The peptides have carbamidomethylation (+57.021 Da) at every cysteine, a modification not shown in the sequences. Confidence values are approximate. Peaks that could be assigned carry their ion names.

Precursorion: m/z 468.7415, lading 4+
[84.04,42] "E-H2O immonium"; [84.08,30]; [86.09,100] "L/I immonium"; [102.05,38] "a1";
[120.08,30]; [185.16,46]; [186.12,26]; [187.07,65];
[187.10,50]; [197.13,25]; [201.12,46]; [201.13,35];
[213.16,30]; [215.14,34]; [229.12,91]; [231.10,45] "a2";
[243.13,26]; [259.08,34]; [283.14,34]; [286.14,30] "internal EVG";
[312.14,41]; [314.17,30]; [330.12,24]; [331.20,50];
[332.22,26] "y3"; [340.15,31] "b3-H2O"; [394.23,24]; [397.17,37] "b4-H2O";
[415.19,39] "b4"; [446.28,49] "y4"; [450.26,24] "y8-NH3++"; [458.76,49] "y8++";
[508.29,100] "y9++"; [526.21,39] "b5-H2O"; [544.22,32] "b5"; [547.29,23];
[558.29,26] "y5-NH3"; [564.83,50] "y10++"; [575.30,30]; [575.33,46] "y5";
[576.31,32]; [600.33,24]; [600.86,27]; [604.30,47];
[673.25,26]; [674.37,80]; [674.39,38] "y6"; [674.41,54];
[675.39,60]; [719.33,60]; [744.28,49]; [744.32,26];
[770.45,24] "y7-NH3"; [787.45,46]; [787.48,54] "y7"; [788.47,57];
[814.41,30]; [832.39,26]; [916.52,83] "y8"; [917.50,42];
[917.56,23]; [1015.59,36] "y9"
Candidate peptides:
#1 EEVGEEAIVELVENGKK (99%)
PTMs: none
Calculated monoisotopic mass: 1870.9524 Da
Precursor mass error: -8.3 ppm
Intensity explained: 40%
Bonds covered: 10 of 16
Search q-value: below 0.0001
Protein: Myosin-9 (MYH9, P35579)
Protein positions: 48-64
Stretches of unproven order: E1-G4, E6-A7, G15-K17

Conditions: The sample material stems from Homo sapiens. The digestion used trypsin. Instrument = TripleTOF 5600.